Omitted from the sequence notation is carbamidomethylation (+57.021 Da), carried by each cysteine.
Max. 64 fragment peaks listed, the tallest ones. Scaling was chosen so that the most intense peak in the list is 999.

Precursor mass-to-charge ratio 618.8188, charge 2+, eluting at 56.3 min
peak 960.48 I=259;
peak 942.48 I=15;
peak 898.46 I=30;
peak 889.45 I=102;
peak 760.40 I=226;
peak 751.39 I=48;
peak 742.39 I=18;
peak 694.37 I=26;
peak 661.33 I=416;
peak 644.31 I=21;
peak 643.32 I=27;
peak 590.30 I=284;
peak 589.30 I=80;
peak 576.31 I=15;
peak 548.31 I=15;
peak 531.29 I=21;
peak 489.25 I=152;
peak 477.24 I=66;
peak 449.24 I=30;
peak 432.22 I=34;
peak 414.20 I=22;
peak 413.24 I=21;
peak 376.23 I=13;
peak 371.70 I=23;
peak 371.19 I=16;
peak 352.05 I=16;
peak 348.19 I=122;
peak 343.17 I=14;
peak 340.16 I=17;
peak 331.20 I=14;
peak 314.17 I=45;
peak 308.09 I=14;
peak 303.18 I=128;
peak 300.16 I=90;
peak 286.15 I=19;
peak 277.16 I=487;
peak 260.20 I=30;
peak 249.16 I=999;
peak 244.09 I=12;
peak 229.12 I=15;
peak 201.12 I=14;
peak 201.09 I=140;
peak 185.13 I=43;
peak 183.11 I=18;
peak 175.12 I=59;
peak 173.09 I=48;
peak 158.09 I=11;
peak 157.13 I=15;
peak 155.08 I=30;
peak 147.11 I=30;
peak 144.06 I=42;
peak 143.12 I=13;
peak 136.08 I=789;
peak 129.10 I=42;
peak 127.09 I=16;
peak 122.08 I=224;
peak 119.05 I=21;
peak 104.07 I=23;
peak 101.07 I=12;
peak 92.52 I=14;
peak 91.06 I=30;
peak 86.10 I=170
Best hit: YLAEVATGEQR
Reliability: 99%
PTMs: none
Calculated monoisotopic mass: 1235.6146 Da
Precursor neutral mass: 1235.623 Da
Peak annotations: y1 +R at 175.12, y2 +Q at 303.18, y4 +GE at 489.25, y5 +T at 590.30, y6 +A at 661.33, y7 +V at 760.40, y8 +E at 889.45, y9 +A at 960.48, b2 +YL at 277.16, b3 +A at 348.19, b4 +E at 477.24, b5 +V at 576.31, y1-NH3 at 158.09, y2-NH3 at 286.15, y6-H2O at 643.32, y6-NH3 at 644.31, y7-H2O at 742.39, y7-H2O++ at 371.70, y9-H2O at 942.48, a2 at 249.16, a4 at 449.24, a5 at 548.31, internal-AT-H2O at 155.08, internal-LA-CO at 157.13, internal-AT at 173.09, internal-LA at 185.13, internal-AE at 201.09, internal-EV-CO at 201.12, internal-EV at 229.12, internal-AEV at 300.16, internal-LAE at 314.17, internal-AEVA at 371.19, internal-LAEV at 413.24, Imm-L/I at 86.10, Imm-Q at 101.07, Imm-Y at 136.08

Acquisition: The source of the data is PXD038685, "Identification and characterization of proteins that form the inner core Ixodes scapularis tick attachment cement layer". Species listed for the study: Ixodes scapularis and Oryctolagus cuniculus. Recorded for this sample: extract: urea protein extract, trypsin digest. The proteins underwent trypsin digestion. Measured on Q Exactive HF.